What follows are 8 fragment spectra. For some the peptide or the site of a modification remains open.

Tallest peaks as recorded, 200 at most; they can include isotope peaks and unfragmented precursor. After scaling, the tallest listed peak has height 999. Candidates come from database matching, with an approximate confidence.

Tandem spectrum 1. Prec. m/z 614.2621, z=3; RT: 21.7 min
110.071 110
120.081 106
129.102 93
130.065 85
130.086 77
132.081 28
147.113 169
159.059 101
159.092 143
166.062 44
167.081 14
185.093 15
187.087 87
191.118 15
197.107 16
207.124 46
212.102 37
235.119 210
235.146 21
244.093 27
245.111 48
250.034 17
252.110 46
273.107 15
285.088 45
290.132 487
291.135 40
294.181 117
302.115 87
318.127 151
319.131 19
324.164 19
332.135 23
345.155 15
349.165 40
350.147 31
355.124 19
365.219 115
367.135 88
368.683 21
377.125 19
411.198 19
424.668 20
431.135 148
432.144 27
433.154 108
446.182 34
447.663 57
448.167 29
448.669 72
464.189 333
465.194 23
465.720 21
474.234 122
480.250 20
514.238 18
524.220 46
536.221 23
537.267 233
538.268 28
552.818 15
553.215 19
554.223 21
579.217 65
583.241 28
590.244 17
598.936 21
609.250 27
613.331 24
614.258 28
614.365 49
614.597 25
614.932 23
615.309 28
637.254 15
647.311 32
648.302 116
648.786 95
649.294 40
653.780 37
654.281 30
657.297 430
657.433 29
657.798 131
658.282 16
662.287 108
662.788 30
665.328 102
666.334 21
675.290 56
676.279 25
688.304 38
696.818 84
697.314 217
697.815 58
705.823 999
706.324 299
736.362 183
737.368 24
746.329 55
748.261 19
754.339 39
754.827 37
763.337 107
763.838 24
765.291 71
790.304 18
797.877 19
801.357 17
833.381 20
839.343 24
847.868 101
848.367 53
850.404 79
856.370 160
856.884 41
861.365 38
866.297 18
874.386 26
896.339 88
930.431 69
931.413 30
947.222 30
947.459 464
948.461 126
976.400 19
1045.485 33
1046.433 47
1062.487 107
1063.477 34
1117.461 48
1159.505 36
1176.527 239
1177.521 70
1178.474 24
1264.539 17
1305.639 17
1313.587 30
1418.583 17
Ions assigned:
y1 +K	147.11
y2 +F	294.18
y3 +A	365.22
y4 +D	480.25
y5 +G	537.27
y6 +Q	665.33
y7 +A	736.36
y7 2+	368.68
y8 +N	850.40
y9 +P	947.46
y9 2+	474.23
y10 +D	1062.49
y11 +N	1176.53
y12 +H	1313.59
y12 2+	657.30
y13 2+ +P	705.82
y14 2+ +D[Dehydrated]	754.34
b3 +M[Oxidation]WD[Dehydrated]	431.14
b7 2+	447.66
b9 2+ +PN	553.22
y1-H2O	129.10
y1-NH3	130.09
y6-H2O	647.31
y6-NH3	648.30
y6-H2O 2+	324.16
y8-NH3	833.38
y9-NH3	930.43
y9-NH3 2+	465.72
y11-NH3	1159.51
y12-NH3 2+	648.79
y13-H2O 2+	696.82
y13-NH3 2+	697.31
b14-H2O 2+	765.29
precursor 3+	614.26
internal PH-CO	207.12
internal PN	212.10
internal PH	235.12
internal GDA	244.09
internal HN	252.11
internal D[Dehydrated]PH	332.14
internal PHN	349.17
internal HND	367.14
internal PNAQ	411.20
internal D[Dehydrated]PHN	446.18
internal PHND	464.19
imm H	110.07
imm F	120.08
imm W	159.09
b7 2+ 13C	448.17
internal PHND 13C	465.19
y5 13C	538.27
precursor 3+ 13C	614.60
precursor 3+ 13C2	614.93
y12-NH3 2+ 13C	649.29
y12 2+ 13C	657.80
y6 13C	666.33
y13-NH3 2+ 13C	697.82
y13 2+ 13C	706.32
y7 13C	737.37
y9 13C	948.46
y11 13C	1177.52
Top hit: M[Oxidation]WD[Dehydrated]PHNDPNAQGDAFK
ID confidence: medium
Lower-ranked matches: MW[Oxidation]D[Dehydrated]PHNDPNAQGDAFK [very low]
Same sequence; the site is what is uncertain.

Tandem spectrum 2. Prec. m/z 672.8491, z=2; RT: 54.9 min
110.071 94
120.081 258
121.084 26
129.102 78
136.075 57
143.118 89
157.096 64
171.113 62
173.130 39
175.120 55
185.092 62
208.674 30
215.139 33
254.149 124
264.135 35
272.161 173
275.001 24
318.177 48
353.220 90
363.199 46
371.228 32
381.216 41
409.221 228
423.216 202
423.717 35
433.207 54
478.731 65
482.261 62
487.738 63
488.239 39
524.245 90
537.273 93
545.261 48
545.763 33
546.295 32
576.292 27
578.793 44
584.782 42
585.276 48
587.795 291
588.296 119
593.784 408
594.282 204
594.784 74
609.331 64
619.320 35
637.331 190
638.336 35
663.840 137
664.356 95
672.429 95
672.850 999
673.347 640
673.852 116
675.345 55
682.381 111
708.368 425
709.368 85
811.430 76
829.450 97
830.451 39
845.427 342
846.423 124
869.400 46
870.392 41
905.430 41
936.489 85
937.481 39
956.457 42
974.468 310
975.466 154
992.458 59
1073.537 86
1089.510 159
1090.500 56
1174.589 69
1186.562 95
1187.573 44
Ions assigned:
y1 +R	175.12
y3 +SF	409.22
y4 +D	524.25
y7 +HAI	845.43
y7 2+	423.22
y8 +E	974.47
y8 2+	487.74
y9 +V	1073.54
y9 2+	537.27
y10 +T	1174.59
y10 2+	587.80
b2 +GL	171.11
b3 +T	272.16
b4 +V	371.23
b6 +EH	637.33
b7 +A	708.37
b9 +ID	936.49
y8-H2O	956.46
y8-H2O 2+	478.73
y10-H2O 2+	578.79
b3-H2O	254.15
b4-H2O	353.22
b5-H2O	482.26
b6-H2O	619.32
a2	143.12
a6	609.33
precursor-H2O 2+	663.84
precursor 2+	672.85
internal LT	215.14
imm H	110.07
imm F	120.08
imm F 13C	121.08
y7 2+ 13C	423.72
y8 2+ 13C	488.24
y10 2+ 13C	588.30
b6 13C	638.34
precursor 2+ 13C	673.35
precursor 2+ 13C2	673.85
b7 13C	709.37
y7 13C	846.42
y8 13C	975.47
Top hit: GLTVEHAIDSFR
ID confidence: high

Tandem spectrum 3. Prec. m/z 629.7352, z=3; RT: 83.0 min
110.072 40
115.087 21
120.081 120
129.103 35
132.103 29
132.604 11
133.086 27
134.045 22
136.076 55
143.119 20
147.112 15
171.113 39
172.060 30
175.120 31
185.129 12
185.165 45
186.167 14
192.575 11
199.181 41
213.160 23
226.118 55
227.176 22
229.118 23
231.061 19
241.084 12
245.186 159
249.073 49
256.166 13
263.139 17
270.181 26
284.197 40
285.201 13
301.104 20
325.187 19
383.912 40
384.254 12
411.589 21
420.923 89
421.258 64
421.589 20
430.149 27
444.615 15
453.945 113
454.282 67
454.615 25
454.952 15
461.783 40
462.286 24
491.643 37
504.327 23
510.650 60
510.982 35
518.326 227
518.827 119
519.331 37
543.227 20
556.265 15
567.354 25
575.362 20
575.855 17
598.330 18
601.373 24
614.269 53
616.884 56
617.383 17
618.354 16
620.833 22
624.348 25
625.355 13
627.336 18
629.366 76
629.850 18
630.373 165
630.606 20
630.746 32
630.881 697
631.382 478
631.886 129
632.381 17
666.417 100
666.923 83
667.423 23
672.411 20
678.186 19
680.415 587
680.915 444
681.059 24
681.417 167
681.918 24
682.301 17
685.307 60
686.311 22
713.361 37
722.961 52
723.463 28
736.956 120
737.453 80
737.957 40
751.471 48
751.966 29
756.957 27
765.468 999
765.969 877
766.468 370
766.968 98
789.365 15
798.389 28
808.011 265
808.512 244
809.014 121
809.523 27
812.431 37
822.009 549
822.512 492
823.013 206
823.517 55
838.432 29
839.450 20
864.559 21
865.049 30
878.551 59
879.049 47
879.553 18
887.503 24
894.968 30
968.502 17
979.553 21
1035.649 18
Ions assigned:
y1 +L	132.10
y2 +I	245.19
b8 2+	461.78
b9 +L	1035.65
b9 2+	518.33
b12 2+ +PQV	680.42
b13 2+ +L	736.96
b14 2+ +G	765.47
b15 2+ +L	822.01
b16 2+ +I	878.55
y2-H2O	227.18
b14-NH3 2+	756.96
internal LG-CO	143.12
internal LG	171.11
internal LA	185.13
internal VL-CO	185.17
internal VL	213.16
internal PQ	226.12
internal VLG	270.18
internal LGL	284.20
internal PQV	325.19
internal VL-CO 13C	186.17
internal LGL 13C	285.20
b8 2+ 13C	462.29
b9 2+ 13C	518.83
b9 2+ 13C2	519.33
b12 2+ 13C	680.92
b12 2+ 13C2	681.42
b12 2+ 13C3	681.92
b13 2+ 13C	737.45
b13 2+ 13C2	737.96
b14 2+ 13C	765.97
b14 2+ 13C2	766.47
b14 2+ 13C3	766.97
b15 2+ 13C	822.51
b15 2+ 13C2	823.01
b15 2+ 13C3	823.52
b16 2+ 13C	879.05
b16 2+ 13C2	879.55
Top hit: RRPLSQLALPQVLGLIL
ID confidence: fairly high

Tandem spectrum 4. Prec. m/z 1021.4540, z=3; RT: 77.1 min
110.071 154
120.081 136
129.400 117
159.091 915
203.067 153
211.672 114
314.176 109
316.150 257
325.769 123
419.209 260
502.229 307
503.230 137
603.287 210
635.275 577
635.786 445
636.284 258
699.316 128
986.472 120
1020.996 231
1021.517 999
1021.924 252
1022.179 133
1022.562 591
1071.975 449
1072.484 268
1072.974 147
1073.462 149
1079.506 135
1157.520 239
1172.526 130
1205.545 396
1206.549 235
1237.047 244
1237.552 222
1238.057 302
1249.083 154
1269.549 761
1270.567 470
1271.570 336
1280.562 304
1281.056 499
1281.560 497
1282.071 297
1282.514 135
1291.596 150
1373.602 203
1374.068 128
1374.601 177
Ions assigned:
y3 +PM[Oxidation]R	419.21
y10	1269.55
y10 2+	635.28
y12 2+ +GA	699.32
y19 2+	1071.98
y22 2+ +C[Carbamidomethyl]GI	1237.05
y23 2+ +S	1280.56
y24 2+ +W	1373.60
b2 +SD	203.07
b3 +L	316.15
b4 +W	502.23
y10-CH4SO 2+	603.29
b10-H2O	1073.46
imm H	110.07
imm W	159.09
b4 13C	503.23
y19 2+ 13C	1072.48
y22 2+ 13C	1237.55
y22 2+ 13C2	1238.06
y23 2+ 13C	1281.06
y23 2+ 13C2	1281.56
y23 2+ 13C3	1282.07
Top hit: SDLWSC[Carbamidomethyl]GITAIEMAEGAPPLC[Carbamidomethyl]DMHPM[Oxidation]R as its M+1 isotope
ID confidence: medium
Lower-ranked matches: SDLWSC[Carbamidomethyl]GITAIEMAEGAPPLC[Carbamidomethyl]DM[Oxidation]HPMR as its M+1 isotope [very low]
Same sequence; the site is what is uncertain.

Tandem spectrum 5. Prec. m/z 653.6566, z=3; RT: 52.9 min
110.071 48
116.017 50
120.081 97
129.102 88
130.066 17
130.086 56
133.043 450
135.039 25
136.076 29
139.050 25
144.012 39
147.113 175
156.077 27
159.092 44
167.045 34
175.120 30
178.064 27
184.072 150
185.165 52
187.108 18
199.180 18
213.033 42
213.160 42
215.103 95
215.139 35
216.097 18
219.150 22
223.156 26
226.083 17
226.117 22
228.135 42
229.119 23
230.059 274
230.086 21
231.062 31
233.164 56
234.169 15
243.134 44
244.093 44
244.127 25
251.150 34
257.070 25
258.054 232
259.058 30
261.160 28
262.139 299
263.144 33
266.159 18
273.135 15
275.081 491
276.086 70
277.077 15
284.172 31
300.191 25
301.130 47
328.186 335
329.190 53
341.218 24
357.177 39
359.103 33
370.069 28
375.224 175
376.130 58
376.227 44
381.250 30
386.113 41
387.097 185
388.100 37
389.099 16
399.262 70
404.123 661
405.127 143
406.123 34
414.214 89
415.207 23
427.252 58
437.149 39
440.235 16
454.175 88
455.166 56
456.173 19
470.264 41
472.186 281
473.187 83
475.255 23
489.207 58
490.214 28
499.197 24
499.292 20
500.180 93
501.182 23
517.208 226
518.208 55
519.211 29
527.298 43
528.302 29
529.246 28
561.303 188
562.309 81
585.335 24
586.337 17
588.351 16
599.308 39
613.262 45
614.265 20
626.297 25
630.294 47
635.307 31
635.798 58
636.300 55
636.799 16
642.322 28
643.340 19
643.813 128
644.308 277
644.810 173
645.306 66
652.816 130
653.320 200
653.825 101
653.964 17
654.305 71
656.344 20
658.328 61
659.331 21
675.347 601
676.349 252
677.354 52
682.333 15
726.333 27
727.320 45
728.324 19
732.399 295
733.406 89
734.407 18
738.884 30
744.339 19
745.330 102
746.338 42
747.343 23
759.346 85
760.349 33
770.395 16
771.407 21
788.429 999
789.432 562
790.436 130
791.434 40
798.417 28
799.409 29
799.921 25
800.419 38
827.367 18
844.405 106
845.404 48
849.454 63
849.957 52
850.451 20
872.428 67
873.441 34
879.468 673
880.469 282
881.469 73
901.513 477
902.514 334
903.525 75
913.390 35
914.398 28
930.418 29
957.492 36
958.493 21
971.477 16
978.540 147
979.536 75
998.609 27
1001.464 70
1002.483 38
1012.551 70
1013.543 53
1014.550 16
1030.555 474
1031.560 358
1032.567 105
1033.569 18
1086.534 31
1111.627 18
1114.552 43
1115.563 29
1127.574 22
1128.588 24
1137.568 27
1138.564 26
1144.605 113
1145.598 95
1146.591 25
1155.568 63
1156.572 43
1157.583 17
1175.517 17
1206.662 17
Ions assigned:
y1 +K	147.11
y2 +H	284.17
y4 +SV	470.26
y5 +E	599.31
y6 +C[Carbamidomethyl]	759.35
y7 +I	872.43
y8 +E	1001.46
y9 +L	1114.55
b2 +HL	251.15
b6	745.33
b7 +V	844.41
b8 +L	957.49
b9 +E	1086.53
y1-H2O	129.10
y1-NH3	130.09
y2-H2O	266.16
b6-H2O	727.32
a2	223.16
precursor 3+	653.32
imm H	110.07
imm F	120.08
imm C(cam)	133.04
b6-H2O 13C	728.32
b6 13C	746.34
b6 13C2	747.34
y6 13C	760.35
b7 13C	845.40
b8 13C	958.49
y9 13C	1115.56
Top hit: HLFMSEVLEIC[Carbamidomethyl]ESVHK as its M+1 isotope
ID confidence: fairly high

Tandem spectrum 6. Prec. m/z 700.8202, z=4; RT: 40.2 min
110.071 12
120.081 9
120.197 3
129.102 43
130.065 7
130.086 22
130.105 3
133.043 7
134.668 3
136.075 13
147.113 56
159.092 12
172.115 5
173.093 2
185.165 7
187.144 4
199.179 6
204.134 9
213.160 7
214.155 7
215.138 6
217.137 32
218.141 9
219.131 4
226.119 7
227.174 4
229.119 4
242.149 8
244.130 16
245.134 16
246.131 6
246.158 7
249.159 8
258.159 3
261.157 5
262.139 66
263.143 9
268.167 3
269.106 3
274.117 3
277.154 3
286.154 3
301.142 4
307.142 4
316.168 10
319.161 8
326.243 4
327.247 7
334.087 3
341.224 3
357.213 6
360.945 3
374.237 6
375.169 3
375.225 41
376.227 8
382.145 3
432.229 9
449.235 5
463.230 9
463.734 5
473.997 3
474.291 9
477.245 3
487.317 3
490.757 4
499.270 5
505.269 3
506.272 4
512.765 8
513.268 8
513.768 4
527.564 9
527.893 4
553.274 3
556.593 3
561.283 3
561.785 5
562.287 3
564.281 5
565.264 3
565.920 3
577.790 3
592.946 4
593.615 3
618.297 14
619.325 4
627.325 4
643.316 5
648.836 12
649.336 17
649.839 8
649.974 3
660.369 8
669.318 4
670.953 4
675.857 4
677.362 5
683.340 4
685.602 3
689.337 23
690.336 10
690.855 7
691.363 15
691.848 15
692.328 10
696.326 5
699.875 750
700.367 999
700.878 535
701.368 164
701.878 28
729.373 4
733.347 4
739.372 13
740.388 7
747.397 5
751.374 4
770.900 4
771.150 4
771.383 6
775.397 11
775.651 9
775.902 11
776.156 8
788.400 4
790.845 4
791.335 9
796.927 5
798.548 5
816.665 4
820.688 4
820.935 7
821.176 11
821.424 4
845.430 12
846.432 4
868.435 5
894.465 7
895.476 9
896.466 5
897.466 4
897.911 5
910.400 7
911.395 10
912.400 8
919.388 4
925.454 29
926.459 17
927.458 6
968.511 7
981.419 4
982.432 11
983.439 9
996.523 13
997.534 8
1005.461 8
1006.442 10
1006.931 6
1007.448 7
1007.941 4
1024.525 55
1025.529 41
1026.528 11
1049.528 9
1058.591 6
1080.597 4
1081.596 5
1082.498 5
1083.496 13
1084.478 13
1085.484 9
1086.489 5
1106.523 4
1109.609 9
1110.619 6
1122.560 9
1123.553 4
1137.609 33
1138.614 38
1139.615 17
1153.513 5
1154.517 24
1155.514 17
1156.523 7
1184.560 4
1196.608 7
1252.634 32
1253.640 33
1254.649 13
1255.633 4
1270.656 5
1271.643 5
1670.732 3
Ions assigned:
y2 +AR	246.16
y4 +AD	432.23
y5 +W	618.30
y6 +A	689.34
y7 +V	788.40
y8 +G	845.43
y9 +C[Carbamidomethyl]	1005.46
y10 +T	1106.52
y19 2+	1083.50
b2 +HM	269.11
b6 2+	382.15
b8 +GV	919.39
b13 2+	790.85
b13 3+	527.56
b14 3+ +L	565.26
b15 2+ +T	897.91
b17 2+ +C[Carbamidomethyl]G	1006.44
y5-NH3 2+	301.14
y7-NH3	771.38
b19-H2O 2+	1082.50
precursor-NH3 4+	696.33
imm H	110.07
imm F	120.08
imm C(cam)	133.04
imm W	159.09
b13 3+ 13C	527.89
y6 13C	690.34
y8 13C	846.43
Top hit: HMNNHEGVKPFEC[Carbamidomethyl]LTC[Carbamidomethyl]GVAWADAR as its M+1 isotope
ID confidence: medium

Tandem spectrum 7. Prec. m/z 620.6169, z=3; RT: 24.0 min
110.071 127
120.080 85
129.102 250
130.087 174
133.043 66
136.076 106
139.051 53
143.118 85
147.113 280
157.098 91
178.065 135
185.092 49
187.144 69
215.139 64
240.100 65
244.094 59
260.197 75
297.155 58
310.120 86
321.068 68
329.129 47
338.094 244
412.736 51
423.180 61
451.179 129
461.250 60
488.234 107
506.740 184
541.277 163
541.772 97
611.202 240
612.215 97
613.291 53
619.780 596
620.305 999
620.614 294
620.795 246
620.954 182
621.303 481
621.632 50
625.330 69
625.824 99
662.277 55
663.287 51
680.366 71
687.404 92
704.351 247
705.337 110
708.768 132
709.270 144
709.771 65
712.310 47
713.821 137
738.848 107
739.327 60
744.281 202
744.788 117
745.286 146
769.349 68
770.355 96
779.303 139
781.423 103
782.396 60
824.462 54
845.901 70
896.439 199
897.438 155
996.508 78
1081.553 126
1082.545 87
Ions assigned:
y1 +K	147.11
y2 +I	260.20
y3 2+ +L	187.14
y6 +DQA	687.40
y7 +H	824.46
y7 2+	412.74
y9 +PC[Carbamidomethyl]	1081.55
y9 2+	541.28
y11 2+ +PA	625.33
y12 2+ +C[Carbamidomethyl]	705.34
b3 +C[Pyro-carbamidomethyl]GH	338.09
b4 +L	451.18
b5 +C[Carbamidomethyl]	611.20
b7 +PA	779.30
b12 2+	708.77
b13 2+ +A	744.28
y1-H2O	129.10
y1-NH3	130.09
a4	423.18
precursor 3+	620.61
internal DQ	244.09
internal C[Carbamidomethyl]PA	329.13
internal PC[Carbamidomethyl]HDQA	709.27
imm H	110.07
imm C(cam)	133.04
precursor 3+ 13C	620.95
b13 2+ 13C	744.79
b13 2+ 13C2	745.29
Top hit: C[Pyro-carbamidomethyl]GHLC[Carbamidomethyl]PAPC[Carbamidomethyl]HDQALIK
ID confidence: medium

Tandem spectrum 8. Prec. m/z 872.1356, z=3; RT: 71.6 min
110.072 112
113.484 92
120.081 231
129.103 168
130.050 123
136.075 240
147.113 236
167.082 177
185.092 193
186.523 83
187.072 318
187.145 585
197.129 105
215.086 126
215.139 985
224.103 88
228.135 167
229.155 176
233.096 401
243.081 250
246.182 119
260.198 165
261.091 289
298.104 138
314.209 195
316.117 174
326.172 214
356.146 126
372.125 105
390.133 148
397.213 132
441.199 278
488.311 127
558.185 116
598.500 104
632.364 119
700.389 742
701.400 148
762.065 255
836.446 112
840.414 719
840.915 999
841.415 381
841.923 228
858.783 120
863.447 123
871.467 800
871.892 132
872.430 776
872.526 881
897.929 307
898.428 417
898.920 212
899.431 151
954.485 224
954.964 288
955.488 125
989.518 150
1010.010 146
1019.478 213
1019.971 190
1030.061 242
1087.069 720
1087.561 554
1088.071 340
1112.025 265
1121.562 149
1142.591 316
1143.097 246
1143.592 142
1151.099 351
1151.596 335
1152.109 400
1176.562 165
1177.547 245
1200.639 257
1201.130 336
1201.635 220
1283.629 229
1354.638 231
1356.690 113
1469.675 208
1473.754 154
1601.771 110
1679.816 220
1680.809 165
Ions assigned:
y1 +K	147.11
y2 +L	260.20
y4 +ID	488.31
y6 +PD	700.39
y17 2+	1030.06
y18 2+ +N	1087.07
y19 2+ +Q	1151.10
y20 2+ +V	1200.64
b2 +TL	215.14
b3 +V	314.21
y1-H2O	129.10
y19-NH3 2+	1142.59
b2-H2O	197.13
a2	187.15
internal IPD	326.17
internal PDID	441.20
imm Y	136.08
y19-NH3 2+ 13C	1143.10
y19-NH3 2+ 13C2	1143.59
y19 2+ 13C	1151.60
Top hit: TLVQNN[Deamidated]C[Carbamidomethyl]LTRPNIYLIPDIDLK
ID confidence: low
Lower-ranked matches: TLVQNNC[Carbamidomethyl]LTRPN[Deamidated]IYLIPDIDLK [very low]; TLVQN[Deamidated]NC[Carbamidomethyl]LTRPNIYLIPDIDLK [very low]
Same sequence; the site is what is uncertain.

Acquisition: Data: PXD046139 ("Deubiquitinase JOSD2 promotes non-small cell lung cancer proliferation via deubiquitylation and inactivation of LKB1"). Material from Homo sapiens was analysed. The study asks how the deubiquitinase JOSD2 promotes non-small cell lung cancer growth, and it identifies LKB1 as a substrate whose kinase activity JOSD2 suppresses. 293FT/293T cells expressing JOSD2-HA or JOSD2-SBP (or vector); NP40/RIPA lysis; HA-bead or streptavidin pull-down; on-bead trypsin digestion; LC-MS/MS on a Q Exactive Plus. Recorded for this sample: material: cell lysate affinity pull-down. The protease used was trypsin. Spectra were acquired by HCD fragmentation; the instrument was Q Exactive Plus.